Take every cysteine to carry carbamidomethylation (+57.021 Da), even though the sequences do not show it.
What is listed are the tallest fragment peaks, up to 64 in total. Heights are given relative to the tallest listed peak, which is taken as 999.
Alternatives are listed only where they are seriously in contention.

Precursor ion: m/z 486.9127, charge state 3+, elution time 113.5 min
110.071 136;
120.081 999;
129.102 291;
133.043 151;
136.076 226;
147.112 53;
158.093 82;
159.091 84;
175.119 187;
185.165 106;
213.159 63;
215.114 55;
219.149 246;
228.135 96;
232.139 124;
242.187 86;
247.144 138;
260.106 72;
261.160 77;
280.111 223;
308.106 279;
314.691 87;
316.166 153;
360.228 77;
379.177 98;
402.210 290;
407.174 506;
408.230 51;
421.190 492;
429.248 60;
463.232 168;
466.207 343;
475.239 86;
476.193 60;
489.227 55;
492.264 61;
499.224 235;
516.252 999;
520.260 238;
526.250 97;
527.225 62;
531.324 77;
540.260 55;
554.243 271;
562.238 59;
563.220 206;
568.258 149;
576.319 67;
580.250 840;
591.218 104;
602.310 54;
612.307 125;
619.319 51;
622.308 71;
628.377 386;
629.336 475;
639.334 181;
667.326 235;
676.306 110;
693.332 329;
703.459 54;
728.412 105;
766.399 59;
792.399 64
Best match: FVCFLVINSM[+15.9949]GR
Posterior probability: 0.99
Elemental formula: C65H103N17O17S2; Error: +0.2 ppm; Explained intensity: 73%; Backbone bonds with an ion: 10 of 11; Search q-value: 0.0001
Fragment ions:
- imm F, 120.081
- imm C(cam), 133.043
- y1-17, 158.093
- y1, 175.119
- internal-LV-28, 185.165
- internal-LV, 213.159
- y2-17, 215.114
- a2, 219.149
- internal-IN, 228.135
- y2, 232.139
- b2, 247.144
- internal-VC, 260.106
- internal-FL, 261.160
- internal-CF-28, 280.111
- internal-CF, 308.106
- internal-FLV, 360.228
- y3, 379.177
- y4-64, 402.210
- b3, 407.174
- internal-CFL, 421.190
- y4, 466.207
- y5-64, 516.252
- internal-VCFL, 520.260
- a4, 526.250
- b4, 554.243
- y5-18, 562.238
- y5-17, 563.220
- y5, 580.250
- y6-64, 629.336
- a5, 639.334
- b5, 667.326
- y6-17, 676.306
- y6, 693.332
- b6, 766.399
- y7, 792.399

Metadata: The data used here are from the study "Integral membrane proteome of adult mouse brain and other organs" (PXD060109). Sample source (organism): Mus musculus. Sample details: genotype: wild type; material: kidney; extract: integral membrane fraction (carbonate-extracted); time: adult. Digestion enzyme: trypsin.